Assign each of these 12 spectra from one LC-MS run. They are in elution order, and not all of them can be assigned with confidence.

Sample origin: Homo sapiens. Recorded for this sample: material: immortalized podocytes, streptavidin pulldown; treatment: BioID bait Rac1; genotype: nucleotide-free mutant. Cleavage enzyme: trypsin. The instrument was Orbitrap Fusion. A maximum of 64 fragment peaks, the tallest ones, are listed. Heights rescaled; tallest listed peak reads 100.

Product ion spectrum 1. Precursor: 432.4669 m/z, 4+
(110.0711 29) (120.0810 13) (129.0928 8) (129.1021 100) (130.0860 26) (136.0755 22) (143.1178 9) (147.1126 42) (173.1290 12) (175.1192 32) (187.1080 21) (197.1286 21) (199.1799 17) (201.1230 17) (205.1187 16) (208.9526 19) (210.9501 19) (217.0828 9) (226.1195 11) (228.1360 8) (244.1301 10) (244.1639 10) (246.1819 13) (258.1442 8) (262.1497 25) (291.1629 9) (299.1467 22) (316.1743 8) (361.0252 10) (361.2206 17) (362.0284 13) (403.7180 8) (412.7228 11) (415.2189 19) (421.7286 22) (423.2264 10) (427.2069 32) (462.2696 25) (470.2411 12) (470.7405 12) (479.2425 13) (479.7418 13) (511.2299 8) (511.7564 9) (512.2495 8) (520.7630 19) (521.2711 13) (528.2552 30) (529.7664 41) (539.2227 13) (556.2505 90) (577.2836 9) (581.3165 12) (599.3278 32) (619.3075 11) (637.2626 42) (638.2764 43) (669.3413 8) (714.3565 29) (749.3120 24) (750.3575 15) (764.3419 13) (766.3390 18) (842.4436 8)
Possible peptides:
1. [+27.9949]-NRQEITDKDHTVSR - fairly confident
Mods: formylation on the N-terminus
Protein: Rho-associated protein kinase 1 (ROCK1, Q13464)
Neutral mass: 1725.838 Da
Interpreted peaks: b4 = 556.2505 | y9(2+) = 529.7664 | y1 = 175.1192 | y5 = 599.3278 | b3 = 427.2069 | a4 = 528.2552 | y6 = 714.3565 | Imm-H = 110.0711 | y2 = 262.1497 | y4 = 462.2696 | y7(2+) = 421.7286 | b2 = 299.1467 | y9-H2O(2+) = 520.7630 | y3 = 361.2206 | b4-NH3 = 539.2227 | y8(2+) M+1 = 479.7418 | y8(2+) = 479.2425 | y5-H2O = 581.3165 | y8-H2O(2+) M+1 = 470.7405 | y8-H2O(2+) = 470.2411 | y7-H2O(2+) = 412.7228 | y5-H2O(2+) = 291.1629 | y7 = 842.4436 | b5 = 669.3413

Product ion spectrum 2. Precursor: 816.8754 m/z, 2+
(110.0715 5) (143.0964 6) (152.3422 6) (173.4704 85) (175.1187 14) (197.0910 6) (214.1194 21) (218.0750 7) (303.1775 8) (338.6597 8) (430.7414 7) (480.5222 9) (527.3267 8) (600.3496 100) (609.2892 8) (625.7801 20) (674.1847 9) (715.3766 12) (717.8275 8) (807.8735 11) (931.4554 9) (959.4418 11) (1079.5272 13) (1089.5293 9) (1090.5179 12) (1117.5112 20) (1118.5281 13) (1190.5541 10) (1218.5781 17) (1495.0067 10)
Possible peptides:
1. VNNSTGTS[+27.9949]EDPSLQR - leaning
2. VNNSTGT[+27.9949]SEDPSLQR - doubtful
These differ only in where the modification sits.
Protein: BAR/IMD domain-containing adapter protein 2-like 1 (BAIAP2L1, Q9UHR4)
Neutral mass: 1631.736 Da
Interpreted peaks, assuming the first: y5 = 600.3496 | b2 = 214.1194 | y10 = 1117.5112 | y11 = 1218.5781 | y1 = 175.1187 | y6 = 715.3766 | parent-H2O(2+) = 807.8735 | y8 = 959.4418 | y2 = 303.1775 | b2-NH3 = 197.0910

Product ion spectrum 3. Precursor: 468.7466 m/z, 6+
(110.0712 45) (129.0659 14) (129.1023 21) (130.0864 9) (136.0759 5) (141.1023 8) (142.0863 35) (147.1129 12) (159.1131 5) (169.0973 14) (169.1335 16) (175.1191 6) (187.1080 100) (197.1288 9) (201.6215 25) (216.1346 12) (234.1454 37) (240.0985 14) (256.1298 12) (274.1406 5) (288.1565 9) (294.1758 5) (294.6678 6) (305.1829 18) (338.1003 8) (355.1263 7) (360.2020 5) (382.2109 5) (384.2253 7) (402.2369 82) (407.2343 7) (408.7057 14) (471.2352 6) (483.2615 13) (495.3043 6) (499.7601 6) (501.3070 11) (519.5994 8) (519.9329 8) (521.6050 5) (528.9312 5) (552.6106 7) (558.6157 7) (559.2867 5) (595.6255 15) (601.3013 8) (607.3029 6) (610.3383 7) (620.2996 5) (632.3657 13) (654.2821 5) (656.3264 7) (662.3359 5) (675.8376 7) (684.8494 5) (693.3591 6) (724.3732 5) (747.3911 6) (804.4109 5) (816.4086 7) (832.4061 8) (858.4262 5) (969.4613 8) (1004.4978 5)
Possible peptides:
1. EQDQRPLHPVANPHAEISTK[+58.0055]VPASK - doubtful
Neutral mass: 2806.436 Da
Interpreted peaks: y4 = 402.2369 | Imm-H = 110.0712 | y2 = 234.1454 | y4(2+) = 201.6215 | y1-H2O = 129.1023 | y3 = 305.1829 | b2-H2O = 240.0985 | PAS internal = 256.1298 | y1 = 147.1129 | y2-H2O = 216.1346 | y5 = 501.3070 | y1-NH3 = 130.0864 | y3-NH3 = 288.1565 | b3-H2O = 355.1263 | y4-H2O = 384.2253 | b16(3+) = 607.3029 | QRPL internal = 495.3043 | b12(2+) = 693.3591 | b8 = 1004.4978 | b12-NH3(2+) = 684.8494 | PVAN internal = 382.2109

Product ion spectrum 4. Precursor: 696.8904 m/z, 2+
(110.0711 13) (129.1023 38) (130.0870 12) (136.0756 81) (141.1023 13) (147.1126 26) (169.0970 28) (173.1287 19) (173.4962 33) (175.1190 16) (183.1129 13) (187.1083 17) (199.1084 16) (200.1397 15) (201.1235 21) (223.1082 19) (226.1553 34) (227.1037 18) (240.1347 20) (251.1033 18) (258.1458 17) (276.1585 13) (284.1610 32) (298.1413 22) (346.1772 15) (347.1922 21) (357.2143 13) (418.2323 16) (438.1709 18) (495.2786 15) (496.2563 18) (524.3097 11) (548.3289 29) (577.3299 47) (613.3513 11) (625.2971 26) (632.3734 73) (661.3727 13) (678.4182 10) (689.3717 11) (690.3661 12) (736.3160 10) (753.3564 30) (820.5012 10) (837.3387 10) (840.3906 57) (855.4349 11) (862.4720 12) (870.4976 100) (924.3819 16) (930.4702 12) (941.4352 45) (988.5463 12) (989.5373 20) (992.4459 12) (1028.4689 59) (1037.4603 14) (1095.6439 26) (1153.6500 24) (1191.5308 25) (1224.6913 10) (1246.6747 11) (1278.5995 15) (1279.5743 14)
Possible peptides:
1. APAPK[+58.0055]PELIAAEK - leaning
Neutral mass: 1391.766 Da
Interpreted peaks: y8 = 870.4976 | y10(2+) = 577.3299 | y1-H2O = 129.1023 | b2 = 169.0970 | y1 = 147.1126 | y10 = 1153.6500 | y3 = 347.1922 | b3 = 240.1347 | y2-H2O = 258.1458 | y4 = 418.2323 | a2 = 141.1023 | y2 = 276.1585 | y12(2+) = 661.3727 | y1-NH3 = 130.0870 | b8 = 862.4720 | PELIA internal = 524.3097 | b12 = 1246.6747 | y11 = 1224.6913

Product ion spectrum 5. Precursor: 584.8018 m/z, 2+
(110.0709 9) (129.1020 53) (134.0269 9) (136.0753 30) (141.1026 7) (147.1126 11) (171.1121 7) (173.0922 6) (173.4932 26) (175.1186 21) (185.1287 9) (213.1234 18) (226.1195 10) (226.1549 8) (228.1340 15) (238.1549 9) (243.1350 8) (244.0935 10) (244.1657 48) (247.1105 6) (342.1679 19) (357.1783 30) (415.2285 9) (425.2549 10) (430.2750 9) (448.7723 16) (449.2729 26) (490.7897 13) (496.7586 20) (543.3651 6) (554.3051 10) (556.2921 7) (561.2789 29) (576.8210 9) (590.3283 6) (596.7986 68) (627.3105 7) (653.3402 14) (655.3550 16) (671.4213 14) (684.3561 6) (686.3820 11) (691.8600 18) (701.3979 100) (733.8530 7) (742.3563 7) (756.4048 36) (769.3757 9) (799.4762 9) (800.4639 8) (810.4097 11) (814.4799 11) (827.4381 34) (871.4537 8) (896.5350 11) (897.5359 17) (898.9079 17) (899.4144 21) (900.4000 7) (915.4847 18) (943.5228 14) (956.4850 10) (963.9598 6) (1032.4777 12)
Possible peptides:
1. [+27.9949]-ALEATTEHIR - leaning
Neutral mass: 1167.589 Da
Interpreted peaks: y6 = 756.4048 | y7 = 827.4381 | y1 = 175.1186 | b3 = 342.1679 | b2 = 213.1234 | y5 = 655.3550 | y7-NH3 = 810.4097 | y8 = 956.4850 | y4 = 554.3051 | y3 = 425.2549 | a2 = 185.1287 | Imm-H = 110.0709

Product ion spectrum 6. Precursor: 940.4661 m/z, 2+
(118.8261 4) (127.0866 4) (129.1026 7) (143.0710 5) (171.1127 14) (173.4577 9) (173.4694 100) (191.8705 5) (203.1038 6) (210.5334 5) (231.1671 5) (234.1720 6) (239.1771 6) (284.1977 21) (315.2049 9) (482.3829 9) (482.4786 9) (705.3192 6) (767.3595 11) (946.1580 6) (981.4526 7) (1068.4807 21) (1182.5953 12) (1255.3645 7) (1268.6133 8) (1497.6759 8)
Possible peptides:
1. VALVNDSLSDVTS[+27.9949]TTSSR - doubtful
2. VALVNDSLSDVTSTTS[+27.9949]SR - doubtful
3. VALVNDSLSDVTSTTSS[+27.9949]R - doubtful
These differ only in where the modification sits.
Neutral mass: 1878.918 Da
Interpreted peaks, assuming the first: b3 = 284.1977 | y10 = 1068.4807 | b2 = 171.1127 | y7 = 767.3595 | y12 = 1268.6133 | y14 = 1497.6759 | y9 = 981.4526

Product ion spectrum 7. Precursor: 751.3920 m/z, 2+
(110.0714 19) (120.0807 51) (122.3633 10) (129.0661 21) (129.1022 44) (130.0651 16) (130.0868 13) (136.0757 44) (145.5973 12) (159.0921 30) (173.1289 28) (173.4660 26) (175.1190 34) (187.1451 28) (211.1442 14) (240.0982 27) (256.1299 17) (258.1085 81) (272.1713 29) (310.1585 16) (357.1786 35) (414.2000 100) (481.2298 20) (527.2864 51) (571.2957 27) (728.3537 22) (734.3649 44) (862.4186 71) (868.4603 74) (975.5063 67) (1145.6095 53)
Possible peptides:
1. [+27.9949]-TQVGLIQYANNPR - fairly confident
Mods: formylation on the N-terminus
Protein: Integrin alpha-2 (ITGA2, P17301)
Neutral mass: 1500.769 Da
Interpreted peaks: b4 = 414.2000 | b2 = 258.1085 | y7 = 862.4186 | y8 = 975.5063 | y10 = 1145.6095 | b5 = 527.2864 | y6 = 734.3649 | Imm-Y = 136.0757 | b3 = 357.1786 | y1 = 175.1190 | y2 = 272.1713 | b2-H2O = 240.0982 | y5 = 571.2957

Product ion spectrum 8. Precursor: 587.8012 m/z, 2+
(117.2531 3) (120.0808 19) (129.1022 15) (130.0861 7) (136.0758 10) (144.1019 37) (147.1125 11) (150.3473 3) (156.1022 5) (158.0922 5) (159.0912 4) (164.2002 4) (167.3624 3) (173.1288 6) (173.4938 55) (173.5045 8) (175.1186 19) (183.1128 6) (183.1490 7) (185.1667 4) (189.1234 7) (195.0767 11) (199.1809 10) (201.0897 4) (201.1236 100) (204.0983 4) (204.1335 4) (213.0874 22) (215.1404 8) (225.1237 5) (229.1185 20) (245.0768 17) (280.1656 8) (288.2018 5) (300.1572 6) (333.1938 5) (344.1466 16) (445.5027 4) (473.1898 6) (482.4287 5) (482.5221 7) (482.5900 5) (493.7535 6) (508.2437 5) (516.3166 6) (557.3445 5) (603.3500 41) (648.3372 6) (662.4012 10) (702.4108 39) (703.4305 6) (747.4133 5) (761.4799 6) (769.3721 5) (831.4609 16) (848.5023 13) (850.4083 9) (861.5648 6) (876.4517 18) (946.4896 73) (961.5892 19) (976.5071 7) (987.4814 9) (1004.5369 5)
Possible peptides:
1. DIDEVSS[+27.9949]LLR - fairly confident
Mods: formylation on S7
Protein: T-complex protein 1 subunit theta (CCT8, P50990)
Neutral mass: 1173.588 Da
Interpreted peaks: a2 = 201.1236 | y8 = 946.4896 | y5 = 603.3500 | y6 = 702.4108 | b2 = 229.1185 | y1 = 175.1186 | DE internal = 245.0768 | b3 = 344.1466 | y7 = 831.4609 | y4 = 516.3166 | b4 = 473.1898 | y1-NH3 = 158.0922 | y2 = 288.2018

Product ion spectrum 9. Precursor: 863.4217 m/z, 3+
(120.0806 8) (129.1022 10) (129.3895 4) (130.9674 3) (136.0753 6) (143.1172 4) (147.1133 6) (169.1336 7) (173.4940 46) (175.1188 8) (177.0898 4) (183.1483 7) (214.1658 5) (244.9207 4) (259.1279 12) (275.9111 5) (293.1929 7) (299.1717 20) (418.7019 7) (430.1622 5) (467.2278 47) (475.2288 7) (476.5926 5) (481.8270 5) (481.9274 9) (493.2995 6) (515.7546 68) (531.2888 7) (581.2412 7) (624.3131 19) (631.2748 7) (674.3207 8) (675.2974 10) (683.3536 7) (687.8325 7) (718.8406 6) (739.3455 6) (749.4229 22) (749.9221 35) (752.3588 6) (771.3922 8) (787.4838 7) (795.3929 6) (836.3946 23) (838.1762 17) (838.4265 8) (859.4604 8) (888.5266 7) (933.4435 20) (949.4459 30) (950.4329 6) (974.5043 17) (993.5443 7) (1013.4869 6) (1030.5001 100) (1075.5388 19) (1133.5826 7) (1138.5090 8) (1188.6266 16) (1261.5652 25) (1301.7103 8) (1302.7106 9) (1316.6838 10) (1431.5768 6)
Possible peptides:
1. [+27.9949]-SSSTGNLLDKDDLAIPPPDYGAASR - doubtful
Neutral mass: 2587.243 Da
Interpreted peaks: y10 = 1030.5001 | y10(2+) = 515.7546 | y9(2+) = 467.2278 | b12 = 1261.5652 | y8 = 836.3946 | y9 = 933.4435 | y6 = 624.3131 | b7 = 675.2974 | y1 = 175.1188 | b13(2+) = 687.8325 | y8(2+) = 418.7019 | b12(2+) = 631.2748 | b10-H2O = 1013.4869 | y7 = 739.3455 | Imm-Y = 136.0753 | b5-H2O = 430.1622

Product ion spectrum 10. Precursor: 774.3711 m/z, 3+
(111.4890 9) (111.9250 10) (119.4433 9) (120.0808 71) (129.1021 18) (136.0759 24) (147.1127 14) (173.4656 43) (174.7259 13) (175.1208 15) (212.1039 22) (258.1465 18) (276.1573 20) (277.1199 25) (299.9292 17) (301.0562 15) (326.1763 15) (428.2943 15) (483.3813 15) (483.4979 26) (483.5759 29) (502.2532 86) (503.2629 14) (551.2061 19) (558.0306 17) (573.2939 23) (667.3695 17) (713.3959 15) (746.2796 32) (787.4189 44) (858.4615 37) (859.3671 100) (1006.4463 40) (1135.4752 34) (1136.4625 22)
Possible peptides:
1. [+27.9949]-GRDDC[+58.0055]LLFEAGTVATLAPEEK - leaning
Neutral mass: 2320.091 Da
Interpreted peaks: b7 = 859.3671 | y4 = 502.2532 | Imm-F = 120.0808 | y7 = 787.4189 | b8 = 1006.4463 | y8 = 858.4615 | b9 = 1135.4752 | b6 = 746.2796 | FE internal = 277.1199 | y5 = 573.2939 | y2 = 276.1573 | y1-H2O = 129.1021 | y2-H2O = 258.1465 | y1 = 147.1127

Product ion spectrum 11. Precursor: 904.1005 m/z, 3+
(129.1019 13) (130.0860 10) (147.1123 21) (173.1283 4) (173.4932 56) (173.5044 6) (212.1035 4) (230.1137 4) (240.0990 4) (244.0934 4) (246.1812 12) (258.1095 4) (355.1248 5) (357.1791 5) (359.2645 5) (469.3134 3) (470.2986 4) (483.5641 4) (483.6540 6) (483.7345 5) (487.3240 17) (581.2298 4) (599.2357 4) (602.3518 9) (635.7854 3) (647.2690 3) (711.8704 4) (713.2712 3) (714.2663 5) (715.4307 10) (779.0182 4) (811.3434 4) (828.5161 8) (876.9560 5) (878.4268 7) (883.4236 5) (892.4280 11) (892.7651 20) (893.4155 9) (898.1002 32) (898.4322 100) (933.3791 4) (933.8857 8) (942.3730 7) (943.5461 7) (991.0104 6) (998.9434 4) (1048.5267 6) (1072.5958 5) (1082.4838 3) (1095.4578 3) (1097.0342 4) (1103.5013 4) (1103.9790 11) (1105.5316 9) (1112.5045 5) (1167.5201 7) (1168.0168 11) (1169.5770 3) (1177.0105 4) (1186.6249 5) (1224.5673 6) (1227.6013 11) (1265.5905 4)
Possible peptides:
1. QEDKDDLDVTELTNEDLLDQLVK and a sodium ion in place of a proton (+21.982 Da), position not fixed by the fragments - fairly confident
Protein: Lamina-associated polypeptide 2, isoform alpha (TMPO, P42166)
Neutral mass: 2709.280 Da
Interpreted peaks: parent-NH3(3+) = 898.4322 | parent-H2O(3+) = 898.1002 | y1 = 147.1123 | y4 = 487.3240 | y1-H2O = 129.1019 | y2 = 246.1812 | b20-NH3(2+) = 1168.0168 | b19-NH3(2+) = 1103.9790 | y6 = 715.4307 | y1-NH3 = 130.0860 | y5 = 602.3518 | y19(2+) = 1105.5316 | y7 = 828.5161 | b16-NH3(2+) M+1 = 933.8857 | y8 = 943.5461 | b20-H2O(2+) = 1167.5201 | b21-NH3(2+) = 1224.5673 | b19(2+) = 1112.5045 | y9 = 1072.5958 | y3 = 359.2645 | y10 = 1186.6249 | LDQ internal = 357.1791 | b3-H2O = 355.1248 | b2-H2O = 240.0990 | NE internal = 244.0934 | b2 = 258.1095 | b16-NH3(2+) = 933.3791 | y19-NH3(2+) = 1097.0342 | b19-H2O(2+) = 1103.5013 | y4-NH3 = 470.2986 | a2 = 230.1137 | b14-NH3(2+) = 811.3434 | b11-NH3(2+) = 647.2690 | y20(2+) = 1169.5770 | y4-H2O = 469.3134

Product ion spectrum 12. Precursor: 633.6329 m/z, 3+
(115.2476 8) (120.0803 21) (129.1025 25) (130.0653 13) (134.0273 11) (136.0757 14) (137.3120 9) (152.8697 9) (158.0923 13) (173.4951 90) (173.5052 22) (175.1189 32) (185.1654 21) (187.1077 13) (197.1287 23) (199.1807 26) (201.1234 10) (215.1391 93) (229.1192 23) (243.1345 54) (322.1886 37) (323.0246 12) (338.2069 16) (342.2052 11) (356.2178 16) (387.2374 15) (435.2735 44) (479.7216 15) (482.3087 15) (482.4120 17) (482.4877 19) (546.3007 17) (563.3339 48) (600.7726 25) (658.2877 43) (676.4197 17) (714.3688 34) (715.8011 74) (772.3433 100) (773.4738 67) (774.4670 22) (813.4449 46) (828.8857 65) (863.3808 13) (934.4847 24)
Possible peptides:
1. EIILDDDEC[+58.0055]PLQIFR and a sodium ion in place of a proton (+21.982 Da), position not fixed by the fragments - fairly confident
Protein: Afadin (AFDN, P55196)
Neutral mass: 1897.877 Da
Interpreted peaks: y12(2+) = 772.3433 | a2 = 215.1391 | y11(2+) = 715.8011 | y6 = 773.4738 | y13(2+) = 828.8857 | b2 = 243.1345 | y4 = 563.3339 | y3 = 435.2735 | y10(2+) = 658.2877 | y2 = 322.1886 | y1 = 175.1189 | y9(2+) = 600.7726 | y7 = 934.4847 | LD internal = 229.1192 | Imm-F = 120.0803 | y4-NH3 = 546.3007 | y5 = 676.4197 | b3 = 356.2178 | b3-H2O = 338.2069 | y6(2+) = 387.2374 | y1-NH3 = 158.0923 | ILD internal = 342.2052 | LD-CO internal = 201.1234